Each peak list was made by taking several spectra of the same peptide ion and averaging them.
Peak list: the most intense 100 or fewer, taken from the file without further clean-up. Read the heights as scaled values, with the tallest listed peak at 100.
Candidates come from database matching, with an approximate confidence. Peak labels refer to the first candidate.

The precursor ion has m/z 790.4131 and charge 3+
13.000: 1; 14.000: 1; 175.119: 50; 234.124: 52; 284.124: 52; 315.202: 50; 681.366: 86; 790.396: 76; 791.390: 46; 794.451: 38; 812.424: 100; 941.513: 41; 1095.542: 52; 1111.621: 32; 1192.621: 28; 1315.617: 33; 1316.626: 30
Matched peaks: b7 = 812.424, y7 = 681.366, int(PGE) = 284.124, b10 = 1095.542, y3 = 315.202, y9 = 941.513, y8 = 794.451, b12 = 1315.617, y11 = 1111.621, b12 iso1 = 1316.626
Peptide call: ALRDQLN(deam)PGEYGLFLGTAHPAK
Confidence: 0.90
Modified residues: deamidation on N7
Elemental formula: C107H165N29O32
Cleavages seen: 8 of 21
Source protein: Threonine synthase (thrC, P00934)
Location: 360-381
Stretches of unproven order: A1-N7, P8-E10, G16-H19, P20-K22

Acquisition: Species of origin: Escherichia coli. Spectra were acquired by HCD fragmentation.